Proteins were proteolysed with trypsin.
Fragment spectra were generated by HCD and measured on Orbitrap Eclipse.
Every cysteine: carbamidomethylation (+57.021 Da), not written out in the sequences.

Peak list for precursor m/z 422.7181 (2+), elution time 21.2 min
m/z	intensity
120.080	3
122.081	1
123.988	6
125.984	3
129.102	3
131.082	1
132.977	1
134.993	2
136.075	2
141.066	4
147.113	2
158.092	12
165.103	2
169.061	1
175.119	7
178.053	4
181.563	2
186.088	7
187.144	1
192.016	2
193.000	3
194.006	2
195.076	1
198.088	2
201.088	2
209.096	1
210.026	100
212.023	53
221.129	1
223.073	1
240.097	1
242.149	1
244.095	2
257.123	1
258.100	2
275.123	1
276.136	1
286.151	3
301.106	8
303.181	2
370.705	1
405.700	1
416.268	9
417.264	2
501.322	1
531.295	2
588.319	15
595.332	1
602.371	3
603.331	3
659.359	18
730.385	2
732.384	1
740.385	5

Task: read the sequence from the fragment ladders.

Neutral precursor mass: 843.422 Da, from m/z 422.7181 at charge 2+.

Beginning at water plus a proton (19.018), read the y ions from the C-terminus:
y1 175.119: +156.101 = R
y2 303.181: +128.062 = Q
y3 416.268: +113.087 = L/I
y4 531.295: +115.027 = D
y5 588.319: +57.024 = G
y6 659.359: +71.040 = A
y7 730.385: +71.026 = A
Beyond the last y ion, up to the whole peptide (MH+): 114.04 = N

Stepping through the b ions from the N-terminus, beginning from a proton (1.007):
b2 186.088: +185.081 = a gap, perhaps A + N, or G + Q
b3 257.123: +71.035 = A

The matching peptide is NAAGDLQR; 843.420 Da is its calculated mass. The steps do not tell L from I, so the letters chosen there are not shown by the ladders.

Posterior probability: 0.99
Annotation:
y_6: 659.359
y_5: 588.319
a_2: 158.092
y_3: 416.268
y_1: 175.119
b_2: 186.088
y_2-NH3: 286.151
internal AGD: 244.095
y_4: 531.295
y_7: 730.385
y_2: 303.181
b_3: 257.123
b_2-NH3: 169.061
b_3-NH3: 240.097